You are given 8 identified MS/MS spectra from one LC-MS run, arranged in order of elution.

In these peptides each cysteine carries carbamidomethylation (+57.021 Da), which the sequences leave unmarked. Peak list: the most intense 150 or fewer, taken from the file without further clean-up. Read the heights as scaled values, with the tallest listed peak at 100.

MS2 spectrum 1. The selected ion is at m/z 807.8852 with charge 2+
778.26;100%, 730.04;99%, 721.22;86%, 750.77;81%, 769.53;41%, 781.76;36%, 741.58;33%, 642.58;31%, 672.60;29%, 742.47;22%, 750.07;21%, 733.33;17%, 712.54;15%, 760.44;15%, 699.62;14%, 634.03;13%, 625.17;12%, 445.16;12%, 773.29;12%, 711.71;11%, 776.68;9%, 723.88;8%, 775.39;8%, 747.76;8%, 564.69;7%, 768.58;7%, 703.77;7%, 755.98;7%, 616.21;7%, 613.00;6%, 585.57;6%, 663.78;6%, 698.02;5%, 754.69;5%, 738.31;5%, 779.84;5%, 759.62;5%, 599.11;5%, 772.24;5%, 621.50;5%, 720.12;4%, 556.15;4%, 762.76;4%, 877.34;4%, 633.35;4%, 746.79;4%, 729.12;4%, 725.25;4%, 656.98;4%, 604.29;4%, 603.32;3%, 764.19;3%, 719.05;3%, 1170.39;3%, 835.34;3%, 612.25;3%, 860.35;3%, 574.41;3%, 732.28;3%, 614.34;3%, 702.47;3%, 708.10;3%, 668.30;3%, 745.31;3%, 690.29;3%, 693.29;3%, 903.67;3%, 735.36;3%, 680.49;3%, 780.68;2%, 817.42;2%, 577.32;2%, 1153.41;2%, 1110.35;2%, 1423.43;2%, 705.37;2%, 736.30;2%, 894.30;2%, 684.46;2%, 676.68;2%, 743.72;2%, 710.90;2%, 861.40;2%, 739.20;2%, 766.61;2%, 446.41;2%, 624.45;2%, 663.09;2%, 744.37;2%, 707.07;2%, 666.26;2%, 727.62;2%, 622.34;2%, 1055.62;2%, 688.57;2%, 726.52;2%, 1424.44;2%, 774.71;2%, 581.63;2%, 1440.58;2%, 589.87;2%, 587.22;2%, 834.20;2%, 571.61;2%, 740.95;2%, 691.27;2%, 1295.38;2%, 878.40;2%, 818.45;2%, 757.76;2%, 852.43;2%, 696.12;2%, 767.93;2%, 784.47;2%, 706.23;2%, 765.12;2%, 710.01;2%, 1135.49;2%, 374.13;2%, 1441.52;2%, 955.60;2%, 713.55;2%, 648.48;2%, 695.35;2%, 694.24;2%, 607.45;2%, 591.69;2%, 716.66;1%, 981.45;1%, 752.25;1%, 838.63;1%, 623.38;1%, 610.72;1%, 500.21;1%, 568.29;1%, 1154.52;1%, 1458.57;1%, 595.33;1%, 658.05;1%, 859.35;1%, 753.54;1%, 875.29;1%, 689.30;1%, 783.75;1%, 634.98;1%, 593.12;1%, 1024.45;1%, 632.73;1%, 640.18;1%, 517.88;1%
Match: DSESYRRFEAAQR
Probability: 0.99
Ions assigned:
m/z 445.16: y4
m/z 574.41: y5
m/z 642.58: y10++
m/z 721.22: y6
m/z 738.31: b6
m/z 739.20: b6 13C
m/z 741.58: y12-H2O++
m/z 750.77: y12++
m/z 894.30: b7
m/z 1153.41: b9-NH3
m/z 1154.52: b9-NH3 13C
m/z 1170.39: b9

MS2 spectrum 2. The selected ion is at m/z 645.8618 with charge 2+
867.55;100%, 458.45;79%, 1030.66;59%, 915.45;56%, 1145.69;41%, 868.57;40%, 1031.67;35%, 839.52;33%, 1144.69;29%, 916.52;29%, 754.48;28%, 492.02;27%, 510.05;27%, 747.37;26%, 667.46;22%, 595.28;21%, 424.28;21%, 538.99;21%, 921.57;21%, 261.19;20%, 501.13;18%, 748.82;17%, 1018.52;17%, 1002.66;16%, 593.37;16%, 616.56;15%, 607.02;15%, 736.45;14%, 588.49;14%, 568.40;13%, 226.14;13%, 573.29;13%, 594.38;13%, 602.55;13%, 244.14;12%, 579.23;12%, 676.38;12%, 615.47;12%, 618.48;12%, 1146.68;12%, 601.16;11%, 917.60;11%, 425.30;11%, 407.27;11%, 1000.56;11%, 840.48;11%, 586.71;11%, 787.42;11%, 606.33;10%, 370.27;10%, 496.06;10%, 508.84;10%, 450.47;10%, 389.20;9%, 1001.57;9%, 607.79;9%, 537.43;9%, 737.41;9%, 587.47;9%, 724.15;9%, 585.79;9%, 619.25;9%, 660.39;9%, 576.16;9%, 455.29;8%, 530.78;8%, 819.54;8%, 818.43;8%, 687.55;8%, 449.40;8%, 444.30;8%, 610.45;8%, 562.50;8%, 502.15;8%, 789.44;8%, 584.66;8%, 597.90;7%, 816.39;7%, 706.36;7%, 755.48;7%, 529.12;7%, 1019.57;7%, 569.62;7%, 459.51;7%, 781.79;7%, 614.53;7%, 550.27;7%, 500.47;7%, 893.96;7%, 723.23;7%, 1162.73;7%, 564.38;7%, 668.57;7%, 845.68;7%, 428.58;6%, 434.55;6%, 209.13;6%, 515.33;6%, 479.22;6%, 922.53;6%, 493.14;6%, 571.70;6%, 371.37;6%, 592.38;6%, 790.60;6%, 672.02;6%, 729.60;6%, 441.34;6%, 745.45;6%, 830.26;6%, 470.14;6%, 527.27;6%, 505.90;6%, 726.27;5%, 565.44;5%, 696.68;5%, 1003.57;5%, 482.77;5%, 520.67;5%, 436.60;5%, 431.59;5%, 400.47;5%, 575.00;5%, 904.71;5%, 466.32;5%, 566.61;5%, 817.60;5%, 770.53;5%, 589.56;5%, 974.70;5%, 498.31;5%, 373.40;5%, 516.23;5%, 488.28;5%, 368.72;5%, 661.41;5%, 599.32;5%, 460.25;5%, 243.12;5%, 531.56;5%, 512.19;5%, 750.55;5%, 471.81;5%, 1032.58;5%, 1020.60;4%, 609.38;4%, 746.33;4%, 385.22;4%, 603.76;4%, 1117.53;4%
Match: AAARPTVSIYNK
Probability: 0.99
Ions assigned:
m/z 261.19: y2
m/z 370.27: b4
m/z 407.27: y3-NH3
m/z 424.28: y3
m/z 449.40: b5-H2O
m/z 537.43: y4
m/z 568.40: b6
m/z 667.46: b7
m/z 668.57: b7 13C
m/z 736.45: b8-H2O
m/z 754.48: b8
m/z 755.48: b8 13C
m/z 839.52: a9
m/z 867.55: b9
m/z 868.57: b9 13C
m/z 921.57: y8
m/z 922.53: y8 13C
m/z 1002.66: a10
m/z 1030.66: b10
m/z 1031.67: b10 13C
m/z 1144.69: b11

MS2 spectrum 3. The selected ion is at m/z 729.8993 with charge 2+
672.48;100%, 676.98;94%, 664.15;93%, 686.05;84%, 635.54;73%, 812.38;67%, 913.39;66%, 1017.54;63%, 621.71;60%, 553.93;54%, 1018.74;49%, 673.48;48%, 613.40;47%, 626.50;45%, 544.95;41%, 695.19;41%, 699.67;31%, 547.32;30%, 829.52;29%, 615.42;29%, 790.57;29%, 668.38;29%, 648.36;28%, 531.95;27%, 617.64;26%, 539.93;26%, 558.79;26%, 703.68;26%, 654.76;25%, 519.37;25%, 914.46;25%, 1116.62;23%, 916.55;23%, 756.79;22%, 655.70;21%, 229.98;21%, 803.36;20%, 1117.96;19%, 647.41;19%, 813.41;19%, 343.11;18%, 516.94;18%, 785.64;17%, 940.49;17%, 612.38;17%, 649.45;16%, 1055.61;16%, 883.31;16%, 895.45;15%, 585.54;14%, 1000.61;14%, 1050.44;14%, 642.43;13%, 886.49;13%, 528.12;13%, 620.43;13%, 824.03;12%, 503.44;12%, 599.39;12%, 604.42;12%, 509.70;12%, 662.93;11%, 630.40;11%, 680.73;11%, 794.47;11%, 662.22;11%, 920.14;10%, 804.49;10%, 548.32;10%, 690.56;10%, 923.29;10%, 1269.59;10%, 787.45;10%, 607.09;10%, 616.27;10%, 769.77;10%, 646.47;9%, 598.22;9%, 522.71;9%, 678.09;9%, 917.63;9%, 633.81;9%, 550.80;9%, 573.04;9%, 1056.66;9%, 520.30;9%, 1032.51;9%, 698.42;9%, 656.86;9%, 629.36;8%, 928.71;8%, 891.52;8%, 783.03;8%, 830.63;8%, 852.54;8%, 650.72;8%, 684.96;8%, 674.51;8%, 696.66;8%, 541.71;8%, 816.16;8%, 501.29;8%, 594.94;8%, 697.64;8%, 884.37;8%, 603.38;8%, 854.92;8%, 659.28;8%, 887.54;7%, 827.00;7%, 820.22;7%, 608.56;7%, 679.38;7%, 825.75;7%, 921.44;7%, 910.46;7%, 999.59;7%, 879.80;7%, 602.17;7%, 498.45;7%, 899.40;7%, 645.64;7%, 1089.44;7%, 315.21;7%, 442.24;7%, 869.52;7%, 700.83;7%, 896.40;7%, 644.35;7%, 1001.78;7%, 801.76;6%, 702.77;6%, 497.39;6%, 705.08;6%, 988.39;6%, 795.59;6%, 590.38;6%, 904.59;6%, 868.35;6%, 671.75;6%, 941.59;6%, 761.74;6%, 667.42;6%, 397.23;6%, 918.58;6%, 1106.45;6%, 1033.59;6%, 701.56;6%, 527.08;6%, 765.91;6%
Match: DNLVTLRKDNTGL
Probability: 0.99
Ions assigned:
m/z 229.98: b2
m/z 315.21: a3
m/z 343.11: b3
m/z 442.24: b4
m/z 501.29: y5-H2O
m/z 519.37: y5
m/z 520.30: y5 13C
m/z 647.41: y6
m/z 672.48: y12++
m/z 794.47: b7-H2O
m/z 803.36: y7
m/z 804.49: y7 13C
m/z 812.38: b7
m/z 813.41: b7 13C
m/z 899.40: y8-NH3
m/z 916.55: y8
m/z 917.63: y8 13C
m/z 940.49: b8
m/z 941.59: b8 13C
m/z 999.59: y9-H2O
m/z 1017.54: y9
m/z 1018.74: y9 13C
m/z 1055.61: b9
m/z 1056.66: b9 13C
m/z 1116.62: y10

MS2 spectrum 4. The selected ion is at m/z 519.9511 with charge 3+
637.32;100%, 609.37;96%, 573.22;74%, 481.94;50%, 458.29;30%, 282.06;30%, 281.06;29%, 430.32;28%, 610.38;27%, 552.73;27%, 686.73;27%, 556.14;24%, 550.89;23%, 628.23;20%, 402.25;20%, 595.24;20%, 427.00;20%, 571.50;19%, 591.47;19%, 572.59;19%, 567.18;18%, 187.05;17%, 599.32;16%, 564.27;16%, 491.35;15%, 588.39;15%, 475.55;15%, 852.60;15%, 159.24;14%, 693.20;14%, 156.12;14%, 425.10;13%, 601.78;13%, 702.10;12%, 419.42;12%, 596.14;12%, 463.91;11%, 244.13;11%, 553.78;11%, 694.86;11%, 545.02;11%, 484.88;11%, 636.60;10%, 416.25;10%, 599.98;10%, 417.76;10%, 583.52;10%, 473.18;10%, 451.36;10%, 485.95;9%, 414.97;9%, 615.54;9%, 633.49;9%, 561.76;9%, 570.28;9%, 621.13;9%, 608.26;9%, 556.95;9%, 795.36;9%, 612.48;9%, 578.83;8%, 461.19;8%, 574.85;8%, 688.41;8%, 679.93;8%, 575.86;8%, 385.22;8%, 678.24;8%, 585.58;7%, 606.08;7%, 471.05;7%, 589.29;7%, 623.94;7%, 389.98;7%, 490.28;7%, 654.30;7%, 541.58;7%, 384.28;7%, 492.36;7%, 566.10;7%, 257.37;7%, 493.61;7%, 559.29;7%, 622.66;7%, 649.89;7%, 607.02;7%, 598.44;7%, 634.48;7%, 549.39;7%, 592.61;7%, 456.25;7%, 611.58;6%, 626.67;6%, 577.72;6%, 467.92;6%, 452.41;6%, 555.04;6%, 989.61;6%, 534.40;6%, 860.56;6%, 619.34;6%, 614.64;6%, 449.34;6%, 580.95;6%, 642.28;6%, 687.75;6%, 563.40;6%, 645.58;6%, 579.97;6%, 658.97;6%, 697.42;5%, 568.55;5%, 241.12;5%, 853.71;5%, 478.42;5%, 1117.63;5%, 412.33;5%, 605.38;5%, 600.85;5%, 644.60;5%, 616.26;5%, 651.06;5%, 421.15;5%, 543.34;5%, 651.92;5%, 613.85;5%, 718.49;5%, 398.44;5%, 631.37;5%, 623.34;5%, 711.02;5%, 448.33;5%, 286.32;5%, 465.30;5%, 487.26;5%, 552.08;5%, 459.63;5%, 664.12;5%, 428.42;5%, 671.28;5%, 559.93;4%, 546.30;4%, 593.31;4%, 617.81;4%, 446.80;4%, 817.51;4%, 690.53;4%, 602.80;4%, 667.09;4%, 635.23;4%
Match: DAVKEAARILYATH
Probability: 0.90
Ions assigned:
m/z 156.12: y1
m/z 187.05: b2
m/z 425.10: y11+++
m/z 458.29: y12+++
m/z 473.18: y4-H2O or y8++
m/z 481.94: y13+++
m/z 491.35: y4
m/z 492.36: y4 13C
m/z 543.34: b5
m/z 573.22: y10++
m/z 637.32: y11++
m/z 686.73: y12++
m/z 702.10: b13++

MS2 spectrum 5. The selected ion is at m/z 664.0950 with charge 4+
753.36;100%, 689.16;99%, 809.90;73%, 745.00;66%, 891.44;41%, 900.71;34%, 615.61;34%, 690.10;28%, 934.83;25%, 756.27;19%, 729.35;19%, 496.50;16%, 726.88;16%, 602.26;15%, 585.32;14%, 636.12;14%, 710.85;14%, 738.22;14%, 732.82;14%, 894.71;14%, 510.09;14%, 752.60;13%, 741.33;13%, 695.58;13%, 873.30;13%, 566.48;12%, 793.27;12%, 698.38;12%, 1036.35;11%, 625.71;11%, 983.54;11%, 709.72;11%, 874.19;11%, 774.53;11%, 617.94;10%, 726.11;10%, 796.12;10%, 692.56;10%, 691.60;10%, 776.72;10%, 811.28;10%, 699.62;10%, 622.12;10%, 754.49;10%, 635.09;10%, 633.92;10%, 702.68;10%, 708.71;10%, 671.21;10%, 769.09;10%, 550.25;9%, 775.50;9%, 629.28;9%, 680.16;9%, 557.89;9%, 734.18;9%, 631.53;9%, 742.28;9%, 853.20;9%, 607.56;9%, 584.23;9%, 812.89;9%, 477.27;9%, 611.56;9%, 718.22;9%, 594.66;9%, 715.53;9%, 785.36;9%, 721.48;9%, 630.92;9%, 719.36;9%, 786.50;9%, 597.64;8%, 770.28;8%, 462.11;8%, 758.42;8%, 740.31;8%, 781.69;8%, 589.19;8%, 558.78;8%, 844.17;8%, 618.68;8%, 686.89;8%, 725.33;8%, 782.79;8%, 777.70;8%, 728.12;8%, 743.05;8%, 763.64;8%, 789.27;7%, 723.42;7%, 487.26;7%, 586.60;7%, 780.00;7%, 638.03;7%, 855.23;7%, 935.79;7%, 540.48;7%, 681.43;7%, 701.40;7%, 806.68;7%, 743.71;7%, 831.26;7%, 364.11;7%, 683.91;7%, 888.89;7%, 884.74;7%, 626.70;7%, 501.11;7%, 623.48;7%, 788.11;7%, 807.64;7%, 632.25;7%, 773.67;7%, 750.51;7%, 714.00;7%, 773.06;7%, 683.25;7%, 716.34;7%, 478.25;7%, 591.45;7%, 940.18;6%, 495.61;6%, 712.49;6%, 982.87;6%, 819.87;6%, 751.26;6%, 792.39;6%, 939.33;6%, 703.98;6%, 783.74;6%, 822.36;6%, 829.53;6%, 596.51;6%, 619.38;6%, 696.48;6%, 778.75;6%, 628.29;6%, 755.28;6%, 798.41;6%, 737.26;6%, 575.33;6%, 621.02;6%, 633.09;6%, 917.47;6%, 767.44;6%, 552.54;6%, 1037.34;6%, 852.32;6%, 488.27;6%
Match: DRSENSPSYLQFLQTLKEKVRD
Probability: 0.90
Ions assigned:
m/z 584.23: b5-H2O
m/z 602.26: b5
m/z 615.61: y10++
m/z 689.16: b6 or y11++
m/z 753.36: y12++
m/z 774.53: y6
m/z 809.90: y13++
m/z 873.30: b8
m/z 891.44: y14++
m/z 1036.35: b9
m/z 1037.34: b9 13C

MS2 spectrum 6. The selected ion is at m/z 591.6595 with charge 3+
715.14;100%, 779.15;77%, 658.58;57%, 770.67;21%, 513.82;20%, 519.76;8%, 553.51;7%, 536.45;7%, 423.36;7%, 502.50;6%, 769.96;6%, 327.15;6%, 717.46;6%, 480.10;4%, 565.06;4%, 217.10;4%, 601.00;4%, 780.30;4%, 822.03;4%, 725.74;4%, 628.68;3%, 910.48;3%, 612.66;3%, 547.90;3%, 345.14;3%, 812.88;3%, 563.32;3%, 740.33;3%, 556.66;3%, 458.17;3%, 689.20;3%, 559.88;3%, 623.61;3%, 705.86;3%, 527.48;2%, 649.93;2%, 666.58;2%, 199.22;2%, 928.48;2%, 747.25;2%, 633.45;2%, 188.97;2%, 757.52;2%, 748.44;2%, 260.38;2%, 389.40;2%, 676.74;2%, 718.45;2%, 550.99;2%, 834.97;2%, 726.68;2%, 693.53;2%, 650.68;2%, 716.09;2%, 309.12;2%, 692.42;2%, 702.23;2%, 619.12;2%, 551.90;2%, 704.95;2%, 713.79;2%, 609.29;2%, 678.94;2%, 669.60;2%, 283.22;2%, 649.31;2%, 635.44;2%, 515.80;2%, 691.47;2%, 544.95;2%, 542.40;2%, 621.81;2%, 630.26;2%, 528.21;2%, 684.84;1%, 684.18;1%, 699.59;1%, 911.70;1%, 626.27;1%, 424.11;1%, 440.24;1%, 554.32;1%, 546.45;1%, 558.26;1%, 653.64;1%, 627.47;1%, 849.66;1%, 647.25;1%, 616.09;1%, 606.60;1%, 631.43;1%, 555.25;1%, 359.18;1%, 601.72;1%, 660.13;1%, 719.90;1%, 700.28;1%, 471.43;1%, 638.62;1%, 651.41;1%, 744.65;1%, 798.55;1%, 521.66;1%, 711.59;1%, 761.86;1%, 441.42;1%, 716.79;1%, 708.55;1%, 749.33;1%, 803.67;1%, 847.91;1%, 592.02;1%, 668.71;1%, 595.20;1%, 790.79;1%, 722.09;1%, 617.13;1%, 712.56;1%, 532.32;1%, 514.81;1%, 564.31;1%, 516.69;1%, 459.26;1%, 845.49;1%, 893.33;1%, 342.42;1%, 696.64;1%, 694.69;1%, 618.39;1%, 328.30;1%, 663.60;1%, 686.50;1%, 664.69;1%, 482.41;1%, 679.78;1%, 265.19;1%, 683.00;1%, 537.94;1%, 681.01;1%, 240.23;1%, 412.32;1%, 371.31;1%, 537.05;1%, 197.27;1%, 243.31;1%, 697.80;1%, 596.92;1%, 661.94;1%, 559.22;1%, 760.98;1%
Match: DTQIDELLKSQLEKL
Probability: 0.99
Ions assigned:
m/z 217.10: b2
m/z 327.15: b3-H2O
m/z 345.14: b3
m/z 389.40: y3
m/z 423.36: y7++
m/z 458.17: b4
m/z 459.26: b4 13C
m/z 513.82: y13-H2O+++
m/z 536.45: y9++
m/z 601.00: y10++
m/z 658.58: y11++
m/z 715.14: y12++
m/z 717.46: y6
m/z 718.45: y6 13C
m/z 757.52: b13++
m/z 779.15: y13++
m/z 928.48: b8

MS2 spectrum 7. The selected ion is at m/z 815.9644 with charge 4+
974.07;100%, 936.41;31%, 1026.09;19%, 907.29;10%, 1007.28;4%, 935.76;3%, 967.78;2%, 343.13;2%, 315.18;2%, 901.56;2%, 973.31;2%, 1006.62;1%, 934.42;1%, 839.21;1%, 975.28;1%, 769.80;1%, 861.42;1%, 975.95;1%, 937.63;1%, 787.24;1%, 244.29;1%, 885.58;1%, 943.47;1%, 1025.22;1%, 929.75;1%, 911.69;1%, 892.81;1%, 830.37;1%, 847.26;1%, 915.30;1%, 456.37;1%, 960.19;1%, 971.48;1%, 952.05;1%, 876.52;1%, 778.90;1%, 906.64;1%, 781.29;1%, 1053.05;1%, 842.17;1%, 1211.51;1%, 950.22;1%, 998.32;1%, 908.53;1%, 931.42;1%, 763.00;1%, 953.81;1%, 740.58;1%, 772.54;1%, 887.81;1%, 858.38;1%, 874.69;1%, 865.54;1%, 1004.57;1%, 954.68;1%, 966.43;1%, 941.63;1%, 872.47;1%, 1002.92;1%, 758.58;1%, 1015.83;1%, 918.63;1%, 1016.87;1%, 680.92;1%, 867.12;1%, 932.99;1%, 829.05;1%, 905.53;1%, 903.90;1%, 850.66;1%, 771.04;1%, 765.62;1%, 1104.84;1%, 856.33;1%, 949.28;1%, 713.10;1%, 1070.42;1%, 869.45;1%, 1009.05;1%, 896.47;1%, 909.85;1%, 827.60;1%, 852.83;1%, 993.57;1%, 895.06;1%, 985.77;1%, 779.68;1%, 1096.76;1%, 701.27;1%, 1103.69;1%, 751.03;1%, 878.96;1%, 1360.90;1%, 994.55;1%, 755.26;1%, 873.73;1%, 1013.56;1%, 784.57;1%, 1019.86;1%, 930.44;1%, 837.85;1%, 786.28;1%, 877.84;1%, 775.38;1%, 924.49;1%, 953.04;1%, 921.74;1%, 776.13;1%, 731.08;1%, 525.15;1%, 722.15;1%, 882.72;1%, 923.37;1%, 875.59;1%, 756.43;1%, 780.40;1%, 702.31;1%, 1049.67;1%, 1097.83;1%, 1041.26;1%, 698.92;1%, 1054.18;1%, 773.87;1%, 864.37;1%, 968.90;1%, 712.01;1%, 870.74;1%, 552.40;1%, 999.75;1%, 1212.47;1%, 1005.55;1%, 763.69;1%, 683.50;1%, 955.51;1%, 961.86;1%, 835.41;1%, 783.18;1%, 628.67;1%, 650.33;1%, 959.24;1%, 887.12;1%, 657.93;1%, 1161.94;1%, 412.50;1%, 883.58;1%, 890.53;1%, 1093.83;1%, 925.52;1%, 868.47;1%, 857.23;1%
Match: DAGVLSPTVVEYVEKSLELKTYVPALKLAK
Probability: 0.90
Ions assigned:
m/z 343.13: b4
m/z 907.29: y24+++
m/z 935.76: y25+++
m/z 967.78: y26-H2O+++
m/z 1026.09: y28+++

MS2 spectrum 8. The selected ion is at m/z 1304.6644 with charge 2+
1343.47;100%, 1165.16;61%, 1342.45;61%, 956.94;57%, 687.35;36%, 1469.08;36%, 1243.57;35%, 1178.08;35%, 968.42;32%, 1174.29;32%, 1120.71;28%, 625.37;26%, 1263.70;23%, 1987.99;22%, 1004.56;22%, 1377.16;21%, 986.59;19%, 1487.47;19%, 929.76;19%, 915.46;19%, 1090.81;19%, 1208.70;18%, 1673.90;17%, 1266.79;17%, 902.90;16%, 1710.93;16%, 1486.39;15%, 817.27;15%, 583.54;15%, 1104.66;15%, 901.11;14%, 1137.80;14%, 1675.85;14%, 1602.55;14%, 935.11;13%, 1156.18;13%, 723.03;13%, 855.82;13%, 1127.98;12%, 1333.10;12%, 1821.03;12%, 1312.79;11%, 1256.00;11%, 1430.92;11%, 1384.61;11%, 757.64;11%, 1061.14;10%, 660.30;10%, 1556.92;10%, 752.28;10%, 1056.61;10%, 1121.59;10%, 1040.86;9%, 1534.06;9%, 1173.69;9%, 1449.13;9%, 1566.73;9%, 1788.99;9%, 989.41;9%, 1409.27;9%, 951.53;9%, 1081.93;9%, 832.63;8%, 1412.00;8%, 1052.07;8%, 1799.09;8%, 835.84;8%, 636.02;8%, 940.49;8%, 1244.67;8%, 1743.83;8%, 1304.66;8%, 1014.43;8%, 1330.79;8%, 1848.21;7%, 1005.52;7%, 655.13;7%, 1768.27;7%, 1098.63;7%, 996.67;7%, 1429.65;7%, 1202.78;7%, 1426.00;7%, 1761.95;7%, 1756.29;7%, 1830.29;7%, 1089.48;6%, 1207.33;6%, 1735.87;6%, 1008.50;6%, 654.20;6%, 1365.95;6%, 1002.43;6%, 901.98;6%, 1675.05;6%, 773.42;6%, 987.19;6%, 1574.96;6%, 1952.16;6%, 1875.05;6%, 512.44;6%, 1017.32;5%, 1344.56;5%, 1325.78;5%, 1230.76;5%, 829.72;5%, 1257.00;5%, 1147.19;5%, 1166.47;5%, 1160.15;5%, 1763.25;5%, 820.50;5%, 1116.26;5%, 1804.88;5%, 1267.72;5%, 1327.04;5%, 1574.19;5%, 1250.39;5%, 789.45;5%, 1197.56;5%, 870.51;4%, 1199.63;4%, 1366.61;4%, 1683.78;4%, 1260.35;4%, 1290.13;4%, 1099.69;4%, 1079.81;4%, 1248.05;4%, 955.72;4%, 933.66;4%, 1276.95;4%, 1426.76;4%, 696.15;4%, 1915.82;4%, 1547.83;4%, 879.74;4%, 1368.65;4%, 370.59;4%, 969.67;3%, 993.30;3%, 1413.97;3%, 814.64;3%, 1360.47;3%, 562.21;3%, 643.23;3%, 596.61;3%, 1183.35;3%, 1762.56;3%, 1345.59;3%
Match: DLCDDIERLLVSGSTSLISTVAPF
Probability: 0.90
Ions assigned:
m/z 989.41: a8
m/z 1017.32: b8
m/z 1104.66: y11-H2O
m/z 1173.69: b22++
m/z 1243.57: b10
m/z 1244.67: b10 13C
m/z 1266.79: y13
m/z 1267.72: y13 13C
m/z 1342.45: b11
m/z 1429.65: b12
m/z 1743.83: b16-H2O
m/z 1761.95: b16
m/z 1875.05: b17
m/z 1987.99: b18

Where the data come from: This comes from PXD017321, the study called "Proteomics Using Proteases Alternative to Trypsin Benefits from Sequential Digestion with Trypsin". The sample originates from Schizosaccharomyces pombe OY26. The sample: strain: oy26; material: whole cell lysate; extract: in-gel digest with AspN. Digestion protease: Asp-N. Acquisition: CID on LTQ Orbitrap Elite. MS2 resolution: low (0.5 m/z tolerance).